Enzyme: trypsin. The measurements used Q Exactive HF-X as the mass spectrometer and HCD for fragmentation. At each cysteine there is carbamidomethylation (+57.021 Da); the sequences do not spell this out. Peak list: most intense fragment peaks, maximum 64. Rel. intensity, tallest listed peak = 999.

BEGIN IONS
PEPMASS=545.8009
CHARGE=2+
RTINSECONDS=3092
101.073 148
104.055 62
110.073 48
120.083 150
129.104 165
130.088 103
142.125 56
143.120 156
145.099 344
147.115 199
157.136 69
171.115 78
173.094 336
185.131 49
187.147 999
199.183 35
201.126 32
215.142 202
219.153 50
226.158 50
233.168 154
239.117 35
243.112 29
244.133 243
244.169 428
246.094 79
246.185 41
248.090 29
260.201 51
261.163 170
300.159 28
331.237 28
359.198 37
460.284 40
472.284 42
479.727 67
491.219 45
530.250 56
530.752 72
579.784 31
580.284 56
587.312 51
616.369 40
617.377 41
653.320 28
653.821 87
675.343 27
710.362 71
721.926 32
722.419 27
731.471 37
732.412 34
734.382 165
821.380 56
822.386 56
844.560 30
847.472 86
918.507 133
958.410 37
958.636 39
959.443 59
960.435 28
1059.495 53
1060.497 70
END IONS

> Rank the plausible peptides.
TAALFDIDPK
Probability correct: 0.99
Close rivals: none close

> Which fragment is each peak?
y(1) +K at 147.115 | y(2) +P at 244.169 | y(3) +D at 359.198 | y(4) +I at 472.284 | y(5) +D at 587.312 | y(6) +F at 734.382 | y(7) +L at 847.472 | y(8) +A at 918.507 | b(2) +TA at 173.094 | b(3) +A at 244.133 | y(1)-H2O at 129.104 | y(1)-NH3 at 130.088 | y(2)-H2O at 226.158 | a(2) at 145.099 | int. FDID at 491.219 | imm. F at 120.083
Looks chimeric with: TIIFVTHDMDEALK [z=3] - b(2) at 215.142 | y(2) at 260.201 | y(3) at 331.237 | y(4) at 460.284 | y(7) at 821.380 | y(9) at 1059.495